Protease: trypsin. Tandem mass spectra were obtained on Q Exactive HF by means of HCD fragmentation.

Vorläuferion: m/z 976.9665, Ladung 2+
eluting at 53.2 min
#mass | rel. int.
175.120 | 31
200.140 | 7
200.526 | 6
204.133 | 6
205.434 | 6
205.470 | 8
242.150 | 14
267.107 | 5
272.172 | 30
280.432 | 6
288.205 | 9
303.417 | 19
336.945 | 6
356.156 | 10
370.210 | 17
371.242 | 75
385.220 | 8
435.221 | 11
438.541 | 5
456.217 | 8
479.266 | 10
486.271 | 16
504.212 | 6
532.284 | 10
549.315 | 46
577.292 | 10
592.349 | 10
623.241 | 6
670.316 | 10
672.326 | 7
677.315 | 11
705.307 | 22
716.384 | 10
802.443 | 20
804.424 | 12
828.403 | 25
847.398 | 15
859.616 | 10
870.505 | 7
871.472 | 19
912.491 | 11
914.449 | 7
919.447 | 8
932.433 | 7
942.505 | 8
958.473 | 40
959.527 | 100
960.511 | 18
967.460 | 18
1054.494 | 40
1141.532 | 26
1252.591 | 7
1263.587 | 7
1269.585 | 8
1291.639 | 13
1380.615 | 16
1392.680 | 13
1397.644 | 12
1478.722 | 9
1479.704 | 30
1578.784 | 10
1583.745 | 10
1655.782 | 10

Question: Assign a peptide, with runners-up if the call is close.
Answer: IQQWQQSPC(pam)IAEEHGK (secure)

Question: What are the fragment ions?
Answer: 204.133: y2+, 670.316: y6+, 1054.494: y9+, 1141.532: y10+, 1269.585: y11+, 1397.644: y12+, 1583.745: y13+, 242.150: b2+, 370.210: b3+, 1380.615: y12-NH3+, 847.398: y14-H2O++

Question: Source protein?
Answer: CXXC-type zinc finger protein 1 (CXXC1, Q9P0U4), residues 412 to 427.

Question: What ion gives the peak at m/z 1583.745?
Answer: The peak at m/z 1583.745 is the ion y13+, which here means the last 13 residues (WQQSPCIAEEHGK), charge 1+.

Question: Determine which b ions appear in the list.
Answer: b2 and b3.

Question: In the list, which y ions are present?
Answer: y2, y6, y9, y10, y11, y12 and y13.